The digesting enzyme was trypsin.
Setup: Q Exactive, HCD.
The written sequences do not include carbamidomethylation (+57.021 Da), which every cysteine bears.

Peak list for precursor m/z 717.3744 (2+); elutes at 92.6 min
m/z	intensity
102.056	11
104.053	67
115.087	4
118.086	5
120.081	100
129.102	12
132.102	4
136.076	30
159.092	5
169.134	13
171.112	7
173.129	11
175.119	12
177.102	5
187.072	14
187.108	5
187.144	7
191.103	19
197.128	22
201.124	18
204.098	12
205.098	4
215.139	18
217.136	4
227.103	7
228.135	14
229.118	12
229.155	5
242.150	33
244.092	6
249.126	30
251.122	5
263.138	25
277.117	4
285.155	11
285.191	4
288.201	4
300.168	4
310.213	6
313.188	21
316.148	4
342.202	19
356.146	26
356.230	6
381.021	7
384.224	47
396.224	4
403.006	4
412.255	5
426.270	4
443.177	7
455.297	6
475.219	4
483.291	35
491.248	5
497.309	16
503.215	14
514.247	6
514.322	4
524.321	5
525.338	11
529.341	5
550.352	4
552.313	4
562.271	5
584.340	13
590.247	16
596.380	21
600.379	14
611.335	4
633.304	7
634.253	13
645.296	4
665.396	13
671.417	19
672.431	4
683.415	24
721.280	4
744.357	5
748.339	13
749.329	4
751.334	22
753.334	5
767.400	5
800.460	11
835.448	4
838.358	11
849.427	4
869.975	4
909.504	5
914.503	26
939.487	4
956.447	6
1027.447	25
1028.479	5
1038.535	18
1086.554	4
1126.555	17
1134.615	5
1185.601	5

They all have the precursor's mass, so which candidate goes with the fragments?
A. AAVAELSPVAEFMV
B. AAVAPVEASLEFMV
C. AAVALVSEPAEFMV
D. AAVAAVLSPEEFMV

The answer is D.

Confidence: 99%
Assignments: E immonium = 102.06, M immonium = 104.05, a2 = 115.09, y1 = 118.09, F immonium = 120.08, b3 = 242.15, y2 = 249.13, a4 = 285.19, b4 = 313.19, internal-PEE = 356.15, a5 = 356.23, b5 = 384.22, internal-SPEE = 443.18, a6 = 455.30, b6 = 483.29, internal-PEEF = 503.22, b7 = 596.38, internal-PEEFM = 634.25, b8-H2O = 665.40, b8 = 683.42, y6 = 751.33, y7 = 838.36, b10 = 909.50, b11 = 1038.54, b12 = 1185.60